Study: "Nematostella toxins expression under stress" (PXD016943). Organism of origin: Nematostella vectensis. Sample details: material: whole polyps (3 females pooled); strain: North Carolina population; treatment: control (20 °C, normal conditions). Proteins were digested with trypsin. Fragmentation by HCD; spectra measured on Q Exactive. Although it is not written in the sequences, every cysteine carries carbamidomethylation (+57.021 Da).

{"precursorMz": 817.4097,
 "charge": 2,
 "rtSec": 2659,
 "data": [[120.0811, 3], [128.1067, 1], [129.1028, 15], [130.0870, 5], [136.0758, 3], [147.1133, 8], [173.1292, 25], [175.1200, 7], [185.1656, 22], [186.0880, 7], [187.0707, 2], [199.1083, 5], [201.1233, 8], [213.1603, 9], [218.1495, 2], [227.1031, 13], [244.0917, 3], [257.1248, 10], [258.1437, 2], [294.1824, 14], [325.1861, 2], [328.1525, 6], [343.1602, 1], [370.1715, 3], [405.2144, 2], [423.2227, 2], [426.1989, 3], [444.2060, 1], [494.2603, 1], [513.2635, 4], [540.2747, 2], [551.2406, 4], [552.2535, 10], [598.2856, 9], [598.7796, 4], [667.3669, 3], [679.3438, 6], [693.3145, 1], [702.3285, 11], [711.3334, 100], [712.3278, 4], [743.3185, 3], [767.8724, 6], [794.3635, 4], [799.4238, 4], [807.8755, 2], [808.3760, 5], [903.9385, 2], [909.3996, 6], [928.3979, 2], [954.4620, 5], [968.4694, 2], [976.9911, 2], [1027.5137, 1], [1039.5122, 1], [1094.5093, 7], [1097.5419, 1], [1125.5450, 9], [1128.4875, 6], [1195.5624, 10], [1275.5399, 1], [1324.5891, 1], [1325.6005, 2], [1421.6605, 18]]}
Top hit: VLPETGKDDGQAEFK [99%]
Modified residues: none
Chemical formula: C71H112N18O26
Precursor mass error: +3.3 ppm
Share of listed intensity explained: 68%
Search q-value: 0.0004
Source protein: Uncharacterized protein (NEMVEDRAFT_v1g208719, A7S971)
Residues: 312-326
Species: Nematostella vectensis
Precursor neutral mass: 1632.805 Da
Residues whose order the peaks leave open: P3-E4, G6-K7, G10-Q11
Peak identities: 120.0811 immonium F | 129.1028 y1-H2O | 130.0870 y1-NH3 | 147.1133 y1 | 185.1656 a2 | 186.0880 int GQ | 199.1083 int PE-CO | 213.1603 b2 | 227.1031 int PE | 257.1248 int GQA | 294.1824 y2 | 328.1525 int PET | 405.2144 y3-H2O | 423.2227 y3 | 494.2603 y4 | 598.2856 y11++ | 679.3438 y6 | 702.3285 y13-H2O++ | 711.3334 y13++ | 767.8724 y14++ | 794.3635 y7 | 909.3996 y8 | 1094.5093 y10 | 1195.5624 y11 | 1421.6605 y13